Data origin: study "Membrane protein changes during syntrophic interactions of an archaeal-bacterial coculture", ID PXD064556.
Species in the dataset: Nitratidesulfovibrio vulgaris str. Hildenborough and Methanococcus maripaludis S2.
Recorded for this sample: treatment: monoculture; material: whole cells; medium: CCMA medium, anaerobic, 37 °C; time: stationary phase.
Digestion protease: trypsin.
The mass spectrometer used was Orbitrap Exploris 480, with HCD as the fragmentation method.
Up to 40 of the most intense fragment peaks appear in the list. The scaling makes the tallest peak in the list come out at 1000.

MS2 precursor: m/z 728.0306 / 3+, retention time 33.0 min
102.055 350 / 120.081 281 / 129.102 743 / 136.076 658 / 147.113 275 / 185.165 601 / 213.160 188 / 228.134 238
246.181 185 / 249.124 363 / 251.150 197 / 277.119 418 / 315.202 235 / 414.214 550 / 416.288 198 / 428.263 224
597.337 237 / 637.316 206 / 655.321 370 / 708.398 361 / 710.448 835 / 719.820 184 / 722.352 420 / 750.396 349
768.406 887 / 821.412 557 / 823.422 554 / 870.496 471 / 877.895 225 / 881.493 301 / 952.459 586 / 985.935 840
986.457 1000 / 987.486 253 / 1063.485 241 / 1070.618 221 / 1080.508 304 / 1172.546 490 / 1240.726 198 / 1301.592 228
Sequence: IHYPGSILEGEYDYEAVVK 99%
PTMs: none | Formula: C101H148N22O32 | Calculated mass: 2181.0630 Da | Intensity explained: 46% | Bond coverage: 11 of 18 | Protein: Uncharacterized protein (MMP0048, Q6M169) | Stretches of unproven order: I1-H2, P4-S6, G10-Y12, Y14-E15, A16-V17
Peak identities: 768.41 -> b7; 129.10 -> y1-H2O; 136.08 -> Imm-Y; 823.42 -> y7; 414.21 -> b3; 1172.55 -> y10; 722.35 -> prec-NH3 3+; 655.32 -> b6; 708.40 -> y6; 102.06 -> Imm-E; 750.40 -> b7-H2O; 881.49 -> b8; 147.11 -> y1; 1301.59 -> y11; 637.32 -> b6-H2O; 416.29 -> y4; 251.15 -> b2; 246.18 -> y2